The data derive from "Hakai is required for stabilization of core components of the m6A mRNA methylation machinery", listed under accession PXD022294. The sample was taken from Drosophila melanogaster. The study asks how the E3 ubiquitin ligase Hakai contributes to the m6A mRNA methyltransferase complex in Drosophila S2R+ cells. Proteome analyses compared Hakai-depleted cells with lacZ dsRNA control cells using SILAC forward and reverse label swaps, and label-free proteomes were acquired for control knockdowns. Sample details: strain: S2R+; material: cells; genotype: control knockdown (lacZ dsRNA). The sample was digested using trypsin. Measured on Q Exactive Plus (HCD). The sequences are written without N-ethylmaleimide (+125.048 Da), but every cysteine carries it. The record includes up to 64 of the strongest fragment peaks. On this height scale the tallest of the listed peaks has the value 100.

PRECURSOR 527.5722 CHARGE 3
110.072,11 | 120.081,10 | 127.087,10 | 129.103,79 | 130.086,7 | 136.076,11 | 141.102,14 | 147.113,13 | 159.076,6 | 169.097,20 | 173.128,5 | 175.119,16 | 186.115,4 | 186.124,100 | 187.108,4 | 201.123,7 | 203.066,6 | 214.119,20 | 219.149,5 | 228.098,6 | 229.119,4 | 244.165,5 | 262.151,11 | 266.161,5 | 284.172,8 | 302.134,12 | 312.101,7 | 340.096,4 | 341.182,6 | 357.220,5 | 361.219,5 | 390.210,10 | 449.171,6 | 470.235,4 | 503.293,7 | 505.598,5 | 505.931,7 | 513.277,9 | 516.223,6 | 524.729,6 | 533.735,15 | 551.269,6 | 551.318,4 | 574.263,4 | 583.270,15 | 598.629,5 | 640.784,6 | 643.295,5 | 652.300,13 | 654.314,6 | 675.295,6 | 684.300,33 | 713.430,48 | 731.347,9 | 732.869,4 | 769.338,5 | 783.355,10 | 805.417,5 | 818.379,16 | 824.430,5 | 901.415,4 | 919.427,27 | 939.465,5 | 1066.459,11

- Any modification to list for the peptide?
  Yes, it has oxidation on M6 and dioxidation on W9.

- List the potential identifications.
  NVSDVM(+15.99)TSW(+31.99)TQHK (90%)

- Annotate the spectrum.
  Imm-H: 110.07
y(1)-H2O+: 129.10
y(1)-NH3+: 130.09
y(1)+: 147.11
int. VS-H2O: 169.10
a(2)+: 186.12
int. VS: 187.11
int. SD: 203.07
b(2)+: 214.12
y(2)-H2O+: 266.16
y(2)+: 284.17
int. VSD: 302.13
int. SDVM(+15.99): 449.17
y(4)+: 513.28
y(8)-H2O++: 524.73
y(8)++: 533.74
y(9)-CH4SO++: 551.27
y(9)-H2O++: 574.26
y(9)++: 583.27
y(10)++: 640.78
y(11)-CH4SO++: 652.30
y(11)-H2O++: 675.30
y(11)++: 684.30
y(5)+: 731.35
y(6)+: 818.38
y(7)-H2O+: 901.42
y(7)+: 919.43
y(8)+: 1066.46

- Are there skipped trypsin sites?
  Missed cleavages: none.

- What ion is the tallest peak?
  The ion a(2)+ accounts for m/z 186.124: the first 2 residues (NV), charge 1+, minus CO.

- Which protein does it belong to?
  Puromycin-sensitive aminopeptidase (Psa-RC, E8NH92), residues 652 to 664; the same sequence is also encoded elsewhere (other genes: 3).

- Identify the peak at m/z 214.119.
  What appears at m/z 214.119 is b(2)+, namely the first 2 residues (NV), charge 1+.